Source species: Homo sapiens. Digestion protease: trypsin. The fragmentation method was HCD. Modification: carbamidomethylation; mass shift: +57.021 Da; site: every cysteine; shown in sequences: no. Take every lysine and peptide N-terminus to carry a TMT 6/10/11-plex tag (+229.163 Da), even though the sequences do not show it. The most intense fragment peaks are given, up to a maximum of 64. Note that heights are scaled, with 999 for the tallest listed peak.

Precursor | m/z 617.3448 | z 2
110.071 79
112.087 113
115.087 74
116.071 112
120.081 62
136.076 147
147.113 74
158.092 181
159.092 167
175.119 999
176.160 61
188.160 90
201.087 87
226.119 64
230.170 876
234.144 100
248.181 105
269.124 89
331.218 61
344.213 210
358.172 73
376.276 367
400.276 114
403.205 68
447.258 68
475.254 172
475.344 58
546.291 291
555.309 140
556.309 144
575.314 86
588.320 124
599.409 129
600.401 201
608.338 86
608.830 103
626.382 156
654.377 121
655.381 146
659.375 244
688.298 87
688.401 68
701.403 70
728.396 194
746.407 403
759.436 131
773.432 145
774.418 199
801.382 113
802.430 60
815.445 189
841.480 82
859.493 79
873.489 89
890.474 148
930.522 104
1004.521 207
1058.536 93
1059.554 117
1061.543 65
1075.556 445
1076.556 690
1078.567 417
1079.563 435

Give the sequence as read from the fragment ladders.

The precursor has m/z 617.3448 and charge 2+, which gives a neutral mass of 1232.675 Da.

Reading from the C-terminal end, the y series starts at water plus a proton (19.018):
y1 175.119: +156.101 = R
y 575.314: +400.195 = residues not identified by this step
y 688.401: +113.087 = L/I
y 759.436: +71.035 = A
y 890.474: +131.038 = M
MH+ exceeds the last y ion by 343.21, corresponding to N with the terminal +229.16

b series, reading in from the N-terminus, initial value a proton (1.007):
b1 344.213: +343.206 = N with the terminal +229.16
b2 475.254: +131.041 = M
b3 546.291: +71.037 = A
b4 659.375: +113.084 = L/I
b5 746.407: +87.032 = S
b6 859.493: +113.086 = L/I
b7 930.522: +71.029 = A
Going from the last b ion to the whole peptide (MH+ minus water): 285.15 = tentatively E + R, or V + W, order unknown

Between the cleavages of b 930.522 and y 175.119, by the precursor mass: 129.05 = E

The peptide in the match is NMALSIAER, at 1232.675 Da by calculation. Note that the steps do not separate L from I.

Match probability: 99%
Marked peaks: y_1 = 175.119, whole tag = 230.170, b_5 = 746.407, b_3 = 546.291, b_4 = 659.375, b_1 = 344.213, b_5-H2O = 728.396, y_1-NH3 = 158.092, b_2 = 475.254, y_8 = 890.474, y_7 = 759.436, imm. R-NH3 = 112.087, b_7 = 930.522, precursor-NH3²⁺ = 608.830, precursor-H2O²⁺ = 608.338, y_5 = 575.314, b_6-H2O = 841.480, b_6 = 859.493, y_3-NH3 = 358.172, a_2 = 447.258, y_6 = 688.401